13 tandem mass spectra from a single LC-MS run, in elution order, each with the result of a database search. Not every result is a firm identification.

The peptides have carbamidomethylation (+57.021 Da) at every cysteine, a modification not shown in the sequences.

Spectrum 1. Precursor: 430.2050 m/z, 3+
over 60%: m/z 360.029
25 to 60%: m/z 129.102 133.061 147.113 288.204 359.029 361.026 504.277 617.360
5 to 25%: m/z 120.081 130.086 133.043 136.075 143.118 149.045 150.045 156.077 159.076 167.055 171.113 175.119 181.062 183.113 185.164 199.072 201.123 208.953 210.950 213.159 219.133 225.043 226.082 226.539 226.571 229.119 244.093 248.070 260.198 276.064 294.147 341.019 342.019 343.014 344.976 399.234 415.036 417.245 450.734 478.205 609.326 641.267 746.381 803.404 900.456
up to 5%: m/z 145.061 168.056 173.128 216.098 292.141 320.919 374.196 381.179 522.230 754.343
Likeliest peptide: IDCPGHADYIK (0.99)
Formula: C56H85N15O18S
Precursor mass error: +1.1 ppm
Share of listed intensity explained: 22%
From protein: Elongation factor Tu (tuf, A0ABX5QRM1)
Fragment assignments: y1 at 147.113, y2 at 260.198, y5 at 609.326, y6 at 746.381, y7 at 803.404, y8 at 900.456, y8++ at 450.734, b2 at 229.119, y1-H2O at 129.102, y1-NH3 at 130.086, y9-NH3++ at 522.230, a2 at 201.123, C(cam) immonium at 133.043, Y immonium at 136.075

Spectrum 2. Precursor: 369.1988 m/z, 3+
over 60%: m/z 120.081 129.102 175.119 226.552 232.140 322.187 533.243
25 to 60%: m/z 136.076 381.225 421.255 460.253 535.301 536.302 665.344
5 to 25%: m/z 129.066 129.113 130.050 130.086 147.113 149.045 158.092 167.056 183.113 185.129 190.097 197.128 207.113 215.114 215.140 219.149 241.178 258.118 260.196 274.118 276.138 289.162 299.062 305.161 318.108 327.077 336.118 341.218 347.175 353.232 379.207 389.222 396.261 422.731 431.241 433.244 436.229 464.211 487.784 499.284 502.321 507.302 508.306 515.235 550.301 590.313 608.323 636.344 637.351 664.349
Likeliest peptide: M(+15.99)KIAIN(-17.03)GFGR (0.75); else something unlisted (0.25)
Fragment assignments: y1 at 175.119, y2 at 232.140, y3 at 379.207, y4 at 436.229, y5 at 533.243, b2 at 276.138, b3 at 389.222, b4 at 460.253, y1-NH3 at 158.092, y2-NH3 at 215.114, b4-CH4SO at 396.261, F immonium at 120.081, R immonium at 129.113

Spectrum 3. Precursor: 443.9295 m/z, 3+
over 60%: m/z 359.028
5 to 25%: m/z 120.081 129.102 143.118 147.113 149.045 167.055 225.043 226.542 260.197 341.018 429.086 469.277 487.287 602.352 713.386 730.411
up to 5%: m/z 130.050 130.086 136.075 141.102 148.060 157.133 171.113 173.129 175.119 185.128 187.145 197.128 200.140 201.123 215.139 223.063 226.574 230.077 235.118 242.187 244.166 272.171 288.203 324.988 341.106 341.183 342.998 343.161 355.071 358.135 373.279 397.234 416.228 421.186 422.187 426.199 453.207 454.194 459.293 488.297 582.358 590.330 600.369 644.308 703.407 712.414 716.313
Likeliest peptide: KLSGTIQNDILK (0.99)
Formula: C58H104N16O19
Precursor mass error: +0.2 ppm
Share of listed intensity explained: 23%
From protein: Methylmalonyl-CoA mutase (CBS1_07760, A0ABX5QT30)
Fragment assignments: y1 at 147.113, y2 at 260.197, y3 at 373.279, y3++ at 187.145, y5 at 602.352, y6 at 730.411, b2 at 242.187, b5 at 487.287, b6 at 600.369, y1-H2O at 129.102, y1-NH3 at 130.086, y6-NH3 at 713.386, b5-H2O at 469.277, b6-H2O at 582.358, a5 at 459.293

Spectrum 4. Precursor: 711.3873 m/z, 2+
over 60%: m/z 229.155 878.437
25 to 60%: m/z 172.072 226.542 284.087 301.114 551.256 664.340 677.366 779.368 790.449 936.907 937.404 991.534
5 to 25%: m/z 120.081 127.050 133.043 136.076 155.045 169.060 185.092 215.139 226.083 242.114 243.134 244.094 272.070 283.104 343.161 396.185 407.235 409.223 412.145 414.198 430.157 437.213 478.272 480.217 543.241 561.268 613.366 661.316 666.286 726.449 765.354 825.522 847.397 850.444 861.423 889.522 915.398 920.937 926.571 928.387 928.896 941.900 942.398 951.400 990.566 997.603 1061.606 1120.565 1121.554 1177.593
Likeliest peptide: GTTTATVLAQAM(+15.99)IK (0.90)
Formula: C60H108N16O21S
Precursor mass error: +0.3 ppm
Share of listed intensity explained: 18%
From protein: Chaperonin GroEL (groL, A0ABX5QTC8)
Fragment assignments: y3 at 407.235, y4 at 478.272, y6 at 677.366, y7 at 790.449, y8 at 889.522, y9 at 990.566, y10 at 1061.606, y6-CH4SO at 613.366, y7-CH4SO at 726.449, y8-CH4SO at 825.522, y9-CH4SO at 926.571, y10-CH4SO at 997.603, b3-H2O at 242.114, b4-H2O at 343.161, b5-H2O at 414.198

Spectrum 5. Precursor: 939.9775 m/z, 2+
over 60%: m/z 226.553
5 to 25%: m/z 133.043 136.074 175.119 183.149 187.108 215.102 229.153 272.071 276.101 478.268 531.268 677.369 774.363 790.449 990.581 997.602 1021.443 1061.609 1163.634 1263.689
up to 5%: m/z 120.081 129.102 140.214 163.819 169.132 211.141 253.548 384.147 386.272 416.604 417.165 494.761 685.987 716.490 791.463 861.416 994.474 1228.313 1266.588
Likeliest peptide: DVAGDGTTTATVLAQAM(+15.99)IK (0.90)
Formula: C78H135N21O30S
Precursor mass error: +0.0 ppm
Share of listed intensity explained: 20%
From protein: Chaperonin GroEL (groL, A0ABX5QTC8)
Fragment assignments: y4 at 478.268, y6 at 677.369, y7 at 790.449, y9 at 990.581, y10 at 1061.609, y12 at 1263.689, b2 at 215.102, y1-H2O at 129.102, y10-CH4SO at 997.602, a2 at 187.108

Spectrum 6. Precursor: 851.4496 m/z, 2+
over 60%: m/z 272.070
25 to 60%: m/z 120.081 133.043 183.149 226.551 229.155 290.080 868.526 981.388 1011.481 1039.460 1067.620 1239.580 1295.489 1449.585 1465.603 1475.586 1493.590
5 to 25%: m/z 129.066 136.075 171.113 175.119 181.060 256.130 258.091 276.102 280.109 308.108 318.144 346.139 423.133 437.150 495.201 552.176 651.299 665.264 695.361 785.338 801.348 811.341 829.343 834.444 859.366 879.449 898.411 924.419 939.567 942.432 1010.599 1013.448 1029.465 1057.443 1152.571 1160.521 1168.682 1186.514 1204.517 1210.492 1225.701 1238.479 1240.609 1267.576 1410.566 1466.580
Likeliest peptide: GFGGGTGTGAAPVIAEIAR (0.90)
Formula: C74H120N22O24
Precursor mass error: +0.0 ppm
Share of listed intensity explained: 15%
From protein: Cell division protein FtsZ (ftsZ, A0ABX5QPP8)
Fragment assignments: y1 at 175.119, y8 at 868.526, y9 at 939.567, y10 at 1010.599, y11 at 1067.620, y12 at 1168.682, y13 at 1225.701, F immonium at 120.081

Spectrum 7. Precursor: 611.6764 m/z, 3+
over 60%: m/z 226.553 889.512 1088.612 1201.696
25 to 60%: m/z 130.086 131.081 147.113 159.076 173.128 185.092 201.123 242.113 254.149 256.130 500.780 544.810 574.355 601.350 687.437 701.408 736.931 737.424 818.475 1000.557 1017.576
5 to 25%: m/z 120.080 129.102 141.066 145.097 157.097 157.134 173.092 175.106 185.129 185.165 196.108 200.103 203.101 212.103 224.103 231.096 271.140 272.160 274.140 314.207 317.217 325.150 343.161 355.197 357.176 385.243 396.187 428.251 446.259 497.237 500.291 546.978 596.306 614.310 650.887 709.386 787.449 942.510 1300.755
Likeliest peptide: GTTTATVLAQAMIKEGLK (0.99)
Formula: C79H141N21O26S
Precursor mass error: -0.2 ppm
Share of listed intensity explained: 80%
From protein: Chaperonin GroEL (groL, A0ABX5QTC8)
Fragment assignments: y1 at 147.113, y3 at 317.217, y4 at 446.259, y5 at 574.355, y6 at 687.437, y7 at 818.475, y8 at 889.512, y9 at 1017.576, y10 at 1088.612, y10++ at 544.810, y11 at 1201.696, y11++ at 601.350, y12 at 1300.755, y12++ at 650.887, y13++ at 701.408, y14++ at 736.931, y15++ at 787.449, b2 at 159.076, y1-H2O at 129.102, y1-NH3 at 130.086, y4-H2O at 428.251, y9-NH3 at 1000.557, y9-H2O++ at 500.291, y9-NH3++ at 500.780, b2-H2O at 141.066, b3-H2O at 242.113, b4-H2O at 343.161, b7-H2O at 614.310, a2 at 131.081, internal TA-CO at 145.097, internal LA-CO at 157.134, internal TA at 173.092, internal TV-CO at 173.128, internal TT-CO at 175.106, internal TT-H2O at 185.092, internal LA at 185.129, internal AQ at 200.103, internal TV at 201.123, internal TT at 203.101, internal ATV-H2O at 254.149, internal TTA-H2O at 256.130, internal AQA at 271.140, internal ATV at 272.160, internal TTA at 274.140, internal TVL at 314.207, internal ATVL at 385.243

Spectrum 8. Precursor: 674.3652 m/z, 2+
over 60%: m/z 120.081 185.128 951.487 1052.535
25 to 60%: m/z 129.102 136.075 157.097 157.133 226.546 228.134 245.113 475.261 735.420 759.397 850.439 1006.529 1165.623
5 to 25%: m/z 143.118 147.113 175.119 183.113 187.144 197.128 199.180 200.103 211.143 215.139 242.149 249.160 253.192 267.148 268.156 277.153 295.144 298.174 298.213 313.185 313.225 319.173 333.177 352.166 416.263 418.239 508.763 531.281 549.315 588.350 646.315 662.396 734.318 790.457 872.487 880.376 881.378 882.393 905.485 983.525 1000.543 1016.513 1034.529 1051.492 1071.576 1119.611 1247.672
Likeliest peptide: IYAQIIDDIAGR (0.90)
Formula: C60H98N16O19
Precursor mass error: -2.6 ppm
Share of listed intensity explained: 15%
From protein: Large ribosomal subunit protein uL18 (rplR, A0ABX5QRI0)
Fragment assignments: y1 at 175.119, y4 at 416.263, y5 at 531.281, y6 at 646.315, y7 at 759.397, y8 at 872.487, y9 at 1000.543, y10 at 1071.576, b2 at 277.153, y9-NH3 at 983.525, a2 at 249.160, Y immonium at 136.075

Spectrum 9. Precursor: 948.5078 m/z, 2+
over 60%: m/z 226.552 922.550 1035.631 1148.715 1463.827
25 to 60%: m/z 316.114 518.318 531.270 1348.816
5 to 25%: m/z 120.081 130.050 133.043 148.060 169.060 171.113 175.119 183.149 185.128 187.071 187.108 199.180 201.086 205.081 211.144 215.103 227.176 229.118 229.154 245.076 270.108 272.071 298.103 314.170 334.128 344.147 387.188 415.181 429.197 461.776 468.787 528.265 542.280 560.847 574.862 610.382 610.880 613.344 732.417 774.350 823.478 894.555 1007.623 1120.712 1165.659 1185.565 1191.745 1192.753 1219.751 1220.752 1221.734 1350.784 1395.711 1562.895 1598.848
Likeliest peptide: VAQTGRPLVIIAEDVEGE (0.99)
Formula: C82H138N22O29
Precursor mass error: +0.5 ppm
Share of listed intensity explained: 70%
From protein: Chaperonin GroEL (groL, A0ABX5QTC8)
Fragment assignments: y1 at 148.060, y2 at 205.081, y3 at 334.128, b2 at 171.113, b6 at 613.344, b8 at 823.478, b9 at 922.550, b9++ at 461.776, b10 at 1035.631, b10++ at 518.318, b11 at 1148.715, b11++ at 574.862, b12 at 1219.751, b12++ at 610.382, b13 at 1348.816, b14 at 1463.827, b14++ at 732.417, b15 at 1562.895, y1-H2O at 130.050, y2-H2O at 187.071, y3-H2O at 316.114, y4-H2O at 415.181, a9 at 894.555, internal PL-CO at 183.149, internal IA at 185.128, internal DV-CO at 187.108, internal II-CO at 199.180, internal AE at 201.086, internal PL at 211.144, internal DV at 215.103, internal II at 227.176, internal VE at 229.118, internal ED at 245.076, internal IAE at 314.170, internal EDV at 344.147, internal IAED at 429.197, b12++ M+1 at 610.880, b12 M+1 at 1220.752

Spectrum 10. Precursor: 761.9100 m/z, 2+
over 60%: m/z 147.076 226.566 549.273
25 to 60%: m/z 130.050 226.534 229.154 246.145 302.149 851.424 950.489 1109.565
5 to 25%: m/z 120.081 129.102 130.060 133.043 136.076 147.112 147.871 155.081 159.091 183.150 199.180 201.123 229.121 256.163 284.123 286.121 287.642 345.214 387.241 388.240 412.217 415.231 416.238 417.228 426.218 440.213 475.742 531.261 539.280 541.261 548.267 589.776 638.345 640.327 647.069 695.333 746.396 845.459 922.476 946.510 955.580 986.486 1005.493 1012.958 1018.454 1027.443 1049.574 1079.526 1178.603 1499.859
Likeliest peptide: EVPSGGLPADVGVVVQ (0.80); else something unlisted (0.20)
Fragment assignments: y1 at 147.076, y2 at 246.145, y3 at 345.214, b2 at 229.121, b7 at 640.327, b12 at 1079.526, b13 at 1178.603, y1-NH3 at 130.050, a2 at 201.123, internal VGV at 256.163, internal PAD at 284.123, internal PSGGL at 412.217, internal PADVG at 440.213, internal PADVGV at 539.280

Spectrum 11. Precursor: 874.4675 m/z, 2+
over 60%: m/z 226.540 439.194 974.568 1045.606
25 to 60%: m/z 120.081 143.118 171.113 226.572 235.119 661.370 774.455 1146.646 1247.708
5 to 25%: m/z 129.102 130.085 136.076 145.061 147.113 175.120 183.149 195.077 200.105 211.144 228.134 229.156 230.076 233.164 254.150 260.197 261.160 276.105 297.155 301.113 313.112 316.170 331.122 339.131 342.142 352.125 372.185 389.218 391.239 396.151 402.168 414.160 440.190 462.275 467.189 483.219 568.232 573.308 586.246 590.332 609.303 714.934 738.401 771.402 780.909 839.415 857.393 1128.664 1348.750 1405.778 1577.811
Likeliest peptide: VAGDGTTTATVLAQAMIK (0.99)
Formula: C74H130N20O26S
Precursor mass error: +1.1 ppm
Share of listed intensity explained: 53%
From protein: Chaperonin GroEL (groL, A0ABX5QTC8)
Fragment assignments: y1 at 147.113, y2 at 260.197, y3 at 391.239, y4 at 462.275, y5 at 590.332, y6 at 661.370, y7 at 774.455, y9 at 974.568, y10 at 1045.606, y11 at 1146.646, y12 at 1247.708, y13 at 1348.750, y14 at 1405.778, y16 at 1577.811, b2 at 171.113, b3 at 228.134, y1-H2O at 129.102, y1-NH3 at 130.085, y5-NH3 at 573.308, y16-NH3++ at 780.909, b6-H2O at 483.219, b10-H2O at 857.393, a2 at 143.118, internal AQ at 200.105, internal GDG at 230.076, internal AGDG at 301.113, internal AMI at 316.170

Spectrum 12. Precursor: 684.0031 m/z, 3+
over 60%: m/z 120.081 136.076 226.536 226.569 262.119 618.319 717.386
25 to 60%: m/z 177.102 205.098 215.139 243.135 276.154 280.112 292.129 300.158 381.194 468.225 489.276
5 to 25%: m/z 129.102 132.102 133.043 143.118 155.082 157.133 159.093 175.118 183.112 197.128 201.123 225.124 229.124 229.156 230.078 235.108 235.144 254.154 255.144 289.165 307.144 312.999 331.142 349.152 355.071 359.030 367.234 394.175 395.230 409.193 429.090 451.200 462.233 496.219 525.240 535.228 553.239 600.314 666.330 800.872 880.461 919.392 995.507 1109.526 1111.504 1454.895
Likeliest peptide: ELGIGPGAGWDNYVESINR at M+3 (0.99)
Formula: C90H135N25O30
Share of listed intensity explained: 34%
From protein: Peptide ABC transporter substrate-binding protein (CBS1_00730, A0ABX5QPV6)
Fragment assignments: y1 at 175.118, y2 at 289.165, y4 at 489.276, y5 at 618.319, y6 at 717.386, y7 at 880.461, y9 at 1109.526, b2 at 243.135, b3 at 300.158, y5-H2O at 600.314, b2-H2O at 225.124, b4-H2O at 395.230, a2 at 215.139, Y immonium at 136.076, W immonium at 159.093

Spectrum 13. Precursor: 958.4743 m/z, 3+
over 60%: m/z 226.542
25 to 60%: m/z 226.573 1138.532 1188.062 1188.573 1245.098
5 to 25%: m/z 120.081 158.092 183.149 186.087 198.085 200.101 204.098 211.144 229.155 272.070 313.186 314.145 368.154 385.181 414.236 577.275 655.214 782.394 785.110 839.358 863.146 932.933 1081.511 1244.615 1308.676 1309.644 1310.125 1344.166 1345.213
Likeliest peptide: NAAGAIVNGQLWDLERPIDFDCELR at M+1 (0.90)
Formula: C125H194N36O40S
Share of listed intensity explained: 45%
From protein: Threonine--tRNA ligase (thrS, A0ABX5QPW1)
Fragment assignments: y4 at 577.275, y6 at 839.358, y17++ at 1081.511, y18++ at 1138.532, y19++ at 1188.062, y20++ at 1244.615, y23++ at 1344.166, b2 at 186.087, b4 at 314.145, b5 at 385.181, b5-NH3 at 368.154, a2 at 158.092, internal AAG at 200.101, internal AGAI at 313.186, F immonium at 120.081, y19++ M+1 at 1188.573

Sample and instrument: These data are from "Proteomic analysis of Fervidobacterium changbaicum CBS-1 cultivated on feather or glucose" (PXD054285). The sample was obtained from Fervidobacterium changbaicum. Sample details: strain: CBS-1; genome: CP026721. Peptides were generated by digestion with trypsin. Spectra were acquired on Orbitrap Exploris 480.